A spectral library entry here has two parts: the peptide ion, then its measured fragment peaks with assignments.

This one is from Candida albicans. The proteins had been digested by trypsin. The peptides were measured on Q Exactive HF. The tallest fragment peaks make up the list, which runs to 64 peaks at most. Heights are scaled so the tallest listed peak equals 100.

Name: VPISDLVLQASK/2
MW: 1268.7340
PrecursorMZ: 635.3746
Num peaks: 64
120.081 10
129.102 21 y1-H2O
136.075 10
147.113 5 y1
169.133 18 a2
173.128 3 IS-CO internal
174.160 19
183.149 39 PI-CO internal
197.128 28 b2
201.123 3 IS internal
207.112 3
210.025 5
211.144 18 PI internal
215.139 3
234.144 8 y2
298.176 7 PIS internal
305.181 10 y3
310.211 7 b3
316.149 3 ISD internal
383.109 6
413.202 9 PISD internal
415.219 5 SDLV internal
416.213 5 y4-NH3
433.240 9 y4
467.206 2
481.205 5
485.224 12
489.210 5
491.227 5
498.291 3
507.218 6
509.235 3
512.269 5 b5
517.205 4
519.222 6
526.286 6 PISDL internal
528.302 5 y10-H2O 2+
535.216 9
537.230 10
546.323 14 y5
547.216 4
553.226 3
555.204 19
556.261 12
565.182 3
565.226 36
576.832 8 y11-H2O 2+
580.281 8
585.839 82 y11 2+
597.358 2 a6
601.317 2
625.353 8 b6
645.391 12 y6
724.421 2 b7
738.439 3
758.475 12 y7
794.925 3
833.276 3
873.501 15 y8
942.522 2 y9-H2O
960.533 100 y9
1056.594 3 y10-NH3
1073.616 39 y10
1170.666 12 y11
Match probability: 99%

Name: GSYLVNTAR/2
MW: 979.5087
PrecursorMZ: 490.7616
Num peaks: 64
120.081 2
129.102 5
130.086 1
136.075 73 Y immonium
145.061 4 b2
147.112 2
149.023 1
158.092 2 y1-NH3
171.113 1
175.119 8 y1
185.164 3 LV-CO internal
201.123 3
207.112 2
208.953 4
210.950 2
213.159 2 LV internal
214.118 3 VN internal
216.097 1 NT internal
223.107 4 SY-CO internal
229.118 1
229.129 2 y2-NH3
246.155 3 y2
249.159 14 YL-CO internal
251.102 2 SY internal
258.144 1
260.196 2
262.118 2
277.154 7 YL internal
280.128 2 a3
290.113 38 b3-H2O
308.123 16 b3
318.921 2
320.918 3
330.177 1 y3-NH3
347.203 6 y3
362.170 1
375.202 2
376.185 1
378.923 2
393.212 4 a4
395.707 1
403.197 3 b4-H2O
418.734 2 y7 2+
421.208 6 b4
441.764 1
442.254 1
443.234 3 y4-H2O
444.219 6 y4-NH3
450.766 1
451.259 1
461.245 48 y4
472.911 2
473.242 2
481.756 3 parent-H2O 2+
540.239 1
543.287 6 y5-NH3
560.314 100 y5
625.317 1
656.370 2 y6-NH3
673.397 58 y6
754.359 3
768.349 1
836.460 16 y7
883.399 4
Match probability: 99%

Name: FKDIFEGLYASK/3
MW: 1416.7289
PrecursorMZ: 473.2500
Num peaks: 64
120.081 100 F immonium
129.102 32 y1-H2O
130.086 8 y1-NH3
136.075 44 Y immonium
143.118 16 GL-CO internal
147.112 16 y1
171.113 6 GL internal
201.123 12 DI-CO internal
207.113 7 YA-CO internal
210.025 4
216.134 11 y2-H2O
228.122 5
229.117 6 DI internal
231.149 4
234.144 57 y2
234.626 9 y4 2+
235.107 9 YA internal
238.647 5
247.125 4
249.123 5 FE-CO internal
249.159 6
262.104 17
272.124 4
276.170 12 b2
277.118 9 FE internal
287.171 5 y3-H2O
289.670 47
303.667 5
305.181 61 y3
312.180 29
322.139 5 YAS internal
334.140 4 FEG internal
334.175 14 GLY internal
357.213 5 KDI internal
363.179 14
376.186 8 DIF internal
385.207 18
391.173 36
391.197 20 b3
405.211 6 GLYA internal
409.184 7
410.857 4
417.212 5
445.206 6
450.234 6 y4-H2O
468.244 98 y4
476.286 13 a4
493.244 18
502.229 7
504.280 29 b4
532.275 8
538.265 11
581.328 15 y5
588.302 5
623.353 6 a5
633.324 8
638.349 89 y6
651.348 17 b5
667.307 5
690.342 5
749.381 24 y7-H2O
767.391 32 y7
819.400 5 b7-H2O
837.413 17 b7
Match probability: 99%

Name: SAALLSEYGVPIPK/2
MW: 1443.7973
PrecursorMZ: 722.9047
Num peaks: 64
120.081 27
129.102 63 y1-H2O
136.075 13 Y immonium
143.118 38
159.076 25 b2
171.112 23
174.160 100
175.119 13
201.123 14
226.154 11 y2-H2O
228.133 18
230.113 75 b3
244.165 73 y2
286.138 14
313.222 12
315.201 16 a4
343.196 40 b4
454.301 55 y4
481.206 26
561.269 13
587.246 18
589.264 14
605.257 18
607.272 17
608.812 12
610.389 17 y6
622.291 14
622.807 15
623.308 19
631.809 11
631.846 13
632.811 13
633.251 42
635.267 72
642.361 11
643.305 56
645.809 14
646.814 15
651.260 13
654.815 14
660.814 13
668.813 17
669.820 22
677.818 32
686.824 11
687.324 14
759.349 14
768.409 17
773.452 25 y7
799.851 25
813.406 15
830.387 17
856.393 12
888.451 21
902.493 11 y8
913.906 27
957.533 49
960.473 16
989.526 72 y9
1089.465 12
1102.611 34 y10
1176.517 20
1178.587 14
1262.676 11
Match probability: 99%

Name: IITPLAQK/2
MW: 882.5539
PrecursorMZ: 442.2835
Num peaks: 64
120.081 24
129.102 42 y1-H2O
130.086 4 y1-NH3
136.076 25
140.143 6
143.118 6
147.113 12 y1
156.149 6
157.133 5
171.112 6
173.128 49
174.160 7
175.119 10
185.164 6
187.143 5 IT-CO internal
199.180 95 a2
201.123 20
211.144 5 PL internal
215.139 9 IT internal
227.175 38 b2
257.160 6 y2-H2O
258.144 10 y2-NH3
275.171 12 y2
278.676 11 y5 2+
282.181 6 PLA internal
283.143 5
291.166 4
312.191 5 ITP internal
328.222 6 b3
329.199 7 y6 2+
346.208 20 y3
348.189 8
371.235 6
376.736 4 y7-H2O 2+
383.228 11 TPLA internal
407.217 10
410.239 11 PLAQ internal
416.222 6
423.299 6
424.245 5
424.279 5
424.736 4
425.227 25
431.260 6
433.277 7 parent-H2O 2+
440.259 4
459.291 7 y4
461.270 5
486.265 6
511.287 7
518.292 21
545.340 8
556.344 59 y5
574.355 5
599.349 6
612.346 9
613.366 9
636.307 6
639.386 10 y6-H2O
657.392 100 y6
667.374 6
681.355 38
752.462 5 y7-H2O
770.474 16 y7
Match probability: 99%

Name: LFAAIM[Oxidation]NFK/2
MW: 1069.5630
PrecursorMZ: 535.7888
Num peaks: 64
120.081 68 F immonium
129.102 17 y1-H2O
130.086 2 y1-NH3
136.076 7
147.113 7 y1
149.045 3
157.134 3
159.092 4
167.055 6
170.117 2
173.128 3
174.160 9
175.119 2
178.053 30
191.118 8 FA-CO internal
212.021 2
213.159 2
219.112 9 FA internal
225.160 4
233.164 100 a2
239.095 3
256.165 4 AAI internal
261.159 40 b2
262.085 3 M[Oxidation]N internal
281.051 3
290.149 5 FAA internal
294.180 5 y2
299.061 38
305.186 4
309.254 2
332.196 14 b3
344.976 3
355.069 2
359.027 5
370.194 3 y6 2+
391.197 3 y3-NH3
403.200 3 AAIM[Oxidation] internal
403.232 3 b4
407.228 2
408.224 11 y3
415.035 9
455.740 3
465.270 3
479.246 2 y8 2+
482.209 3
491.260 10 y4-CH4SO
513.806 2
514.307 3
518.277 3
555.258 18 y4
604.345 9 y5-CH4SO
664.315 3
668.342 19 y5
675.381 16 y6-CH4SO
698.298 3
737.357 3
739.378 26 y6
744.438 2
746.418 46 y7-CH4SO
799.393 4
810.416 63 y7
827.415 3
893.486 8 y8-CH4SO
957.480 11 y8
Match probability: 99%